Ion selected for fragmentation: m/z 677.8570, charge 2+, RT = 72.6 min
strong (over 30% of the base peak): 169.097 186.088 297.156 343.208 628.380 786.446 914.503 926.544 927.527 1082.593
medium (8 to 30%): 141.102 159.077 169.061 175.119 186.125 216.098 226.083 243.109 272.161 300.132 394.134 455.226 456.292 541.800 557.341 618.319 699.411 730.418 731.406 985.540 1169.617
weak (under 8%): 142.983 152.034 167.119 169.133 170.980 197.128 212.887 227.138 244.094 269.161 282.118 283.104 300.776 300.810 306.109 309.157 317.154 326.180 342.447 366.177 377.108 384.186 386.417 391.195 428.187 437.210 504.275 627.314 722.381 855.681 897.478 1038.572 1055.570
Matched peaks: 175.119 -> y1 +R, 391.195 -> y3 +TN[+0.9840], 504.275 -> y4 +I, 618.319 -> y5 +N, 731.406 -> y6 +L, 927.527 -> y8 +PV, 1055.570 -> y9 +Q, 1169.617 -> y10 +N, 186.088 -> b2 +GQ, 300.132 -> b3 +N, 428.187 -> b4 +Q, 1038.572 -> y9-NH3, 169.061 -> b2-NH3, 282.118 -> b3-H2O, 283.104 -> b3-NH3
Shortlist: {"GQNQPVLNITN[+0.9840]R": 0.98}
PTMs: deamidation on N11 | Monoisotopic mass: 1353.7001 Da | Precursor error: -0.5 ppm | Source protein: Carbamoyl-phosphate synthase [ammonia], mitochondrial (Cps1, P07756) | Taxon: Rattus norvegicus | Precursor neutral mass: 1353.699 Da | Residues whose order the peaks leave open: G1-Q2, P5-V6, T10-N11

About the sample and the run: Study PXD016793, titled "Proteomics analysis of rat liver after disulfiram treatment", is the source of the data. Sample organism: Rattus norvegicus. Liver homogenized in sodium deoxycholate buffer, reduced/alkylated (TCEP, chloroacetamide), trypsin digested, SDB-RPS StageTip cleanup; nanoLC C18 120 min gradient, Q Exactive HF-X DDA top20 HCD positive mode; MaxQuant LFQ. Sample details: strain: Sprague-Dawley; material: liver; treatment: disulfiram; dose: 100 mg/kg body weight; medium: standard diet; time: 12 weeks. The digest was prepared with trypsin. Spectra were acquired by HCD fragmentation.